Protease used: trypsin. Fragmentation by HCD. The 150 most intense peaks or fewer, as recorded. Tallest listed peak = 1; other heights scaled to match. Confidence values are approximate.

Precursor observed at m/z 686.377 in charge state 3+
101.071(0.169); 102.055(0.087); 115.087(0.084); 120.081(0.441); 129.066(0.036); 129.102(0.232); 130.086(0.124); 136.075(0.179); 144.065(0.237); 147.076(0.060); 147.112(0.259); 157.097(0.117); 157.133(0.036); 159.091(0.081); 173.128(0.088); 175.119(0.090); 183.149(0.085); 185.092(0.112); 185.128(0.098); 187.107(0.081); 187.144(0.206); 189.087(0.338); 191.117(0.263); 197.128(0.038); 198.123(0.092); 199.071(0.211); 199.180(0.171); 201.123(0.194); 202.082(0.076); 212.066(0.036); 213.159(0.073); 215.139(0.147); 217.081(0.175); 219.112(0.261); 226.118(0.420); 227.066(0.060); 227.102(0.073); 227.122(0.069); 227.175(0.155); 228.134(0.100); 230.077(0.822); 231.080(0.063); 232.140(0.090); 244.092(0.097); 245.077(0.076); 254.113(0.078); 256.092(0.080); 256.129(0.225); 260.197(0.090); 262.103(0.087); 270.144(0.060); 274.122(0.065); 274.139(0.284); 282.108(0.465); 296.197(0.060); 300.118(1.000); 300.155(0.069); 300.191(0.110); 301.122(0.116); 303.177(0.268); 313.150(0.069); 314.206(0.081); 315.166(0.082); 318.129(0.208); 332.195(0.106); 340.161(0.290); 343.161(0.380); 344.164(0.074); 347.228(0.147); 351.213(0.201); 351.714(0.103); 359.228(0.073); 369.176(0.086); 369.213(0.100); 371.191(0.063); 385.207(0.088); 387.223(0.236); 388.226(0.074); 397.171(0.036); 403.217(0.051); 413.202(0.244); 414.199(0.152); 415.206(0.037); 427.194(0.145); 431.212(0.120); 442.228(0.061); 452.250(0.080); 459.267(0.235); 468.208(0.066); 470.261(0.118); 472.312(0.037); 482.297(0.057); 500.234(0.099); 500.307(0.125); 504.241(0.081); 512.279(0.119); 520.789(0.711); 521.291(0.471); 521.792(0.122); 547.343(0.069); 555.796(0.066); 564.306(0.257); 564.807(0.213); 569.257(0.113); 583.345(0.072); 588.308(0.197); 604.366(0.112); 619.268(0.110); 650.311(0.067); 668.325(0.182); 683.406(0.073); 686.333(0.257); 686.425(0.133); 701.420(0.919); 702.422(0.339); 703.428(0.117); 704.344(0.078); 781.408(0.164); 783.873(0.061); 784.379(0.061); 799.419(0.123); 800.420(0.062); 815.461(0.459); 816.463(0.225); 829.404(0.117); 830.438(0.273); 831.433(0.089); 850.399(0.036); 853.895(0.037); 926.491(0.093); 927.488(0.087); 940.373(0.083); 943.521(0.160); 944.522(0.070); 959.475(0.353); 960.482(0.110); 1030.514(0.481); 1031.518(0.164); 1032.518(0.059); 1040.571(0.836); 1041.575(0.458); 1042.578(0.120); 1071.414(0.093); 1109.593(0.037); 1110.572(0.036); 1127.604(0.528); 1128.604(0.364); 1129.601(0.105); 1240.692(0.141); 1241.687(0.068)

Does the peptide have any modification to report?
No, none to report.

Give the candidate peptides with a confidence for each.
DTTISSVLISPQNPGSLSLK
Match probability: 99%

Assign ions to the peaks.
immonium Q at 101.071; y1-H2O at 129.102; y1-NH3 at 130.086; y1 at 147.112; a2 at 189.087; b2-H2O at 199.071; b2 at 217.081; internal SSV-H2O at 256.129; y2 at 260.197; internal SSV at 274.139; internal LIS-H2O at 296.197; b3-H2O at 300.118; internal SVL at 300.191; b3-H2O isotope at 301.122; internal SPQ at 313.150; internal LIS at 314.206; b3 at 318.129; internal PQN at 340.161; y3 at 347.228; y7^2+ at 351.213; y7^2+ isotope at 351.714; internal ISSV at 387.223; internal ISSV isotope at 388.226; a4 at 403.217; b4-H2O at 413.202; internal SPQN at 427.194; b4 at 431.212; internal PGSLS at 442.228; b5-H2O at 500.234; y10-NH3^2+ at 512.279; y10^2+ at 520.789; y10^2+ isotope at 521.291; y10^2+ 2nd isotope at 521.792; y5 at 547.343; y11-NH3^2+ at 555.796; y11^2+ at 564.306; y11^2+ isotope at 564.807; y6 at 604.366; y7-H2O at 683.406; y7 at 701.420; y7 isotope at 702.422; y7 2nd isotope at 703.428; b7 at 704.344; b8-H2O at 799.419; b8-H2O isotope at 800.420; y8 at 815.461; y8 isotope at 816.463; y9-NH3 at 926.491; y9-NH3 isotope at 927.488; y9 at 943.521; y9 isotope at 944.522; y10 at 1040.571; y10 isotope at 1041.575; y10 2nd isotope at 1042.578; y11-H2O at 1109.593; y11-NH3 at 1110.572; y11 at 1127.604; y11 isotope at 1128.604; y11 2nd isotope at 1129.601; y12 at 1240.692; y12 isotope at 1241.687